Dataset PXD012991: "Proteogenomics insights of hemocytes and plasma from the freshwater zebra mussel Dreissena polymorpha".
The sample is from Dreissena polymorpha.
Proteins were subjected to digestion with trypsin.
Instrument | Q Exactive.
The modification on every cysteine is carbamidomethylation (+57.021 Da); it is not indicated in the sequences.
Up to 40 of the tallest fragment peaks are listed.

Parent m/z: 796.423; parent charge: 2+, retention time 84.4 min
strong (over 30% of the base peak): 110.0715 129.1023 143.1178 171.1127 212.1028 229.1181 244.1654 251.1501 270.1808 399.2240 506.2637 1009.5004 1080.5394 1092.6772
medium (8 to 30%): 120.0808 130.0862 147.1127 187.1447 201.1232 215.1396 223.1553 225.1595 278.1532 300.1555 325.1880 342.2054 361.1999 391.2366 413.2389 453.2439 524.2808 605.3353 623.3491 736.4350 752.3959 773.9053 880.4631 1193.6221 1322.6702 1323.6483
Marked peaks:
120.0808	imm(F)
129.1023	y1-18
130.0862	y1-17
143.1178	a2
147.1127	y1
171.1127	b2
201.1232	int. VE-28
229.1181	int. VE
270.1808	b3
278.1532	y2
300.1555	int. AVE
391.2366	y3
399.2240	b4
413.2389	int. AVEI
506.2637	y4
605.3353	y5
752.3959	y6
880.4631	y7
1009.5004	y8
1080.5394	y9
1193.6221	y10
1322.6702	y11
Peptide: VAVEIAEQFVDLMK
Confidence in the match: 0.99
Modifications: none; Chemical formula: C72H118N16O22S; Theoretical neutral mass: 1590.8327 Da; Share of listed intensity explained: 63%; Taxon: Dreissena polymorpha; Stretches of unproven order: V1-A2